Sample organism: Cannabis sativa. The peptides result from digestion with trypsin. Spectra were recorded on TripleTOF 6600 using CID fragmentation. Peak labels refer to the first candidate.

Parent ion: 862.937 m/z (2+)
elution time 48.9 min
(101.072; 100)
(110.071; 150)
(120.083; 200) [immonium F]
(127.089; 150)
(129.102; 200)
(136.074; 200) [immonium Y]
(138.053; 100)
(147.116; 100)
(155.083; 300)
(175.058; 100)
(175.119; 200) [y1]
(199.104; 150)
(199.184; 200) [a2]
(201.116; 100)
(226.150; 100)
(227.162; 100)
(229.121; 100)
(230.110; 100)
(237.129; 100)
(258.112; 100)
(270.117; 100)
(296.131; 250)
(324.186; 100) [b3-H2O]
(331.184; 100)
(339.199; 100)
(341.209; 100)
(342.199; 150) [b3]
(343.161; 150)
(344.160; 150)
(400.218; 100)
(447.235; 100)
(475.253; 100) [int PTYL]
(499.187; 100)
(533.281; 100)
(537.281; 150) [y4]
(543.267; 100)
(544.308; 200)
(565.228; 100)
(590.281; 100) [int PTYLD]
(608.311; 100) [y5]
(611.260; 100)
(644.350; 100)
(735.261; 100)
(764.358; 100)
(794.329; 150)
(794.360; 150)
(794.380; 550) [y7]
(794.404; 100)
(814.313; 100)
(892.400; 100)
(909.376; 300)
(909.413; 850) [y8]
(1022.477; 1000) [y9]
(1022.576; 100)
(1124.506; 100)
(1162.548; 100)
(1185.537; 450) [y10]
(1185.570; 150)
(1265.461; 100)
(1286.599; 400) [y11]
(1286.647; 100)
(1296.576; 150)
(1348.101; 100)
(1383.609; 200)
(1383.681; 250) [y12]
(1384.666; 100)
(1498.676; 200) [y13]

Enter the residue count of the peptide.
It has 15 residues.

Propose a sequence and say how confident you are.
ILDPTYLDGEANTFR, probability 0.99